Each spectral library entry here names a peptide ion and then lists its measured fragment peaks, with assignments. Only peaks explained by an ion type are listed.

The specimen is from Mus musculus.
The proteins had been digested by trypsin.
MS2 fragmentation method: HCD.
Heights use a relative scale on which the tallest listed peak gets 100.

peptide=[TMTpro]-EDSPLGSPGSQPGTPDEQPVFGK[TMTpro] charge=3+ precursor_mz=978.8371
155.081 16 int. PG
169.133 11 int. PV-CO
197.129 6 int. PV
213.087 10 int. PD
224.103 7 int. GSP-H2O
242.114 5 int. GSP
256.129 10 int. PGT
342.130 10 int. PDE
370.172 17 int. PGSQ
426.270 6 y5^2+
434.258 6 b1
451.321 10 y1
470.188 20 int. PDEQ
508.342 36 y2
549.285 22 b2
636.317 25 b3
655.410 47 y3
660.860 10 y9^2+
754.479 8 y4
779.916 6 y12-NH3^2+
788.421 28 y12^2+
818.459 7 a5
846.454 30 b5
851.531 100 y5
903.475 20 b6
962.510 10 a7
972.496 28 b7-H2O
990.507 78 b7
1108.633 6 y7
1213.602 5 b10-H2O
1231.617 12 b10
1320.714 40 y9
1341.663 15 b11-H2O
1359.673 42 b11
1575.838 23 y12
1614.799 8 b14
Confidence: 99%

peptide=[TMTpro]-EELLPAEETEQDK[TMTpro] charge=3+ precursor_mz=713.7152
141.102 8 int. PA-CO
169.097 13 int. PA
203.103 3 int. ET-CO
213.087 4 int. ET-H2O
231.097 5 int. ET
259.093 4 int. EE
298.139 20 int. PAE
305.214 4 tag ion
338.701 4 y3-H2O^2+
427.182 14 int. PAEE
434.257 4 b1
451.320 31 y1
563.299 15 b2
566.347 30 y2
648.390 4 a3
676.383 44 b3
694.405 21 y3
761.472 7 a4
789.467 100 b4
823.447 11 y4
924.495 9 y5
957.557 8 b6
1086.596 7 b7
1215.639 4 b8
Confidence: 99%

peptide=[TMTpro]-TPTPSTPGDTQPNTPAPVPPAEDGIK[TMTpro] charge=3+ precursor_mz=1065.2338
141.102 6 int. PA-CO
169.097 7 int. PA
212.103 15 int. PN
216.098 7 int. NT
266.150 8 int. PAP
313.151 22 int. PNT
365.218 8 int. PAPV
406.262 22 b1
451.321 17 y1
481.240 7 int. PNTPA
499.215 11 int. PGDTQ
510.219 7 int. PPAED
565.823 63 y8^2+
604.363 27 b3
621.426 24 y3
736.453 10 y4
788.449 9 b5
871.485 11 b6-H2O
889.496 38 b6
1033.586 12 y7
1130.638 100 y8
1158.599 9 b9
1259.645 6 b10
1326.762 19 y10
1327.764 21 y10 isotope
1359.707 5 a11
1369.696 7 b11-H2O
1370.697 8 b11-H2O isotope
1387.704 37 b11
1388.708 40 b11 isotope
1494.853 16 y12
1495.856 19 y12 isotope
1699.849 5 b14
1700.853 9 b14 isotope
Confidence: 99%

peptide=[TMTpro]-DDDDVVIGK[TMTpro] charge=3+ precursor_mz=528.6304
171.113 2 int. IG
185.165 8 int. VI-CO
213.160 2 int. VI
305.214 2 tag ion
311.217 5 y3^2+
420.241 2 b1
451.320 14 y1
508.340 100 y2
535.268 3 b2
621.425 47 y3
650.295 6 b3
720.494 7 y4
765.320 91 b4
836.396 5 a5
864.388 93 b5
935.465 3 a6
963.458 47 b6
Confidence: 99%